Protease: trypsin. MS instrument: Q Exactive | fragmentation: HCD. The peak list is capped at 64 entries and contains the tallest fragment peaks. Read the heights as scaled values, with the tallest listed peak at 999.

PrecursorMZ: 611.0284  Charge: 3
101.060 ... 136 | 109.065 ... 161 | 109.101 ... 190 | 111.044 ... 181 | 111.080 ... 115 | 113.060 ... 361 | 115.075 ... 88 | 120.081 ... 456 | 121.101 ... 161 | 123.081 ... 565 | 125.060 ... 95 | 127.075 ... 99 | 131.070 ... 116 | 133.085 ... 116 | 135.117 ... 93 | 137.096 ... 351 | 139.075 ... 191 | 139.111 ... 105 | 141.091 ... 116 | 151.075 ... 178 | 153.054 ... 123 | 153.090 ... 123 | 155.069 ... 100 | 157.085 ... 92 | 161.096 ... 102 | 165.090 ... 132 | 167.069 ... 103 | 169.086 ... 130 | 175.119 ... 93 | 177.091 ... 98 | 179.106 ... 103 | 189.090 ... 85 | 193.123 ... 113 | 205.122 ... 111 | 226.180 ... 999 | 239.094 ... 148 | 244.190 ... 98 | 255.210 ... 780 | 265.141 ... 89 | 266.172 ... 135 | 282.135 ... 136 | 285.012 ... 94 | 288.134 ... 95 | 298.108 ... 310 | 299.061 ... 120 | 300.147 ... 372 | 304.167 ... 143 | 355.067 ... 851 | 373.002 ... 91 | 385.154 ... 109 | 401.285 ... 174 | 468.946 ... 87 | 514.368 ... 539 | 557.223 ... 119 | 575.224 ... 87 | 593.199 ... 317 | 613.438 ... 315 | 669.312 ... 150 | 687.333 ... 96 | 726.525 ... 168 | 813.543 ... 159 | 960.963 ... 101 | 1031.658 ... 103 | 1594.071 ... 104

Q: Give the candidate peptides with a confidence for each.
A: ETTNQLLAFSLVLLLR
Chance of being right: 99%

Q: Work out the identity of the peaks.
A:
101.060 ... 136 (?) | 109.065 ... 161 (?) | 109.101 ... 190 (?) | 111.044 ... 181 (?) | 111.080 ... 115 (?) | 113.060 ... 361 (?) | 115.075 ... 88 (?) | 120.081 ... 456 (immonium F) | 121.101 ... 161 (?) | 123.081 ... 565 (?) | 125.060 ... 95 (?) | 127.075 ... 99 (?) | 131.070 ... 116 (?) | 133.085 ... 116 (?) | 135.117 ... 93 (?) | 137.096 ... 351 (?) | 139.075 ... 191 (?) | 139.111 ... 105 (?) | 141.091 ... 116 (?) | 151.075 ... 178 (?) | 153.054 ... 123 (?) | 153.090 ... 123 (?) | 155.069 ... 100 (?) | 157.085 ... 92 (?) | 161.096 ... 102 (?) | 165.090 ... 132 (?) | 167.069 ... 103 (?) | 169.086 ... 130 (?) | 175.119 ... 93 (y1) | 177.091 ... 98 (?) | 179.106 ... 103 (?) | 189.090 ... 85 (?) | 193.123 ... 113 (?) | 205.122 ... 111 (?) | 226.180 ... 999 (?) | 239.094 ... 148 (?) | 244.190 ... 98 (?) | 255.210 ... 780 (?) | 265.141 ... 89 (?) | 266.172 ... 135 (?) | 282.135 ... 136 (?) | 285.012 ... 94 (?) | 288.134 ... 95 (?) | 298.108 ... 310 (?) | 299.061 ... 120 (?) | 300.147 ... 372 (?) | 304.167 ... 143 (?) | 355.067 ... 851 (?) | 373.002 ... 91 (?) | 385.154 ... 109 (?) | 401.285 ... 174 (y3) | 468.946 ... 87 (?) | 514.368 ... 539 (y4) | 557.223 ... 119 (b5-NH3) | 575.224 ... 87 (?) | 593.199 ... 317 (?) | 613.438 ... 315 (y5) | 669.312 ... 150 (b6-H2O) | 687.333 ... 96 (b6) | 726.525 ... 168 (y6) | 813.543 ... 159 (y7) | 960.963 ... 101 (?) | 1031.658 ... 103 (y9) | 1594.071 ... 104 (?)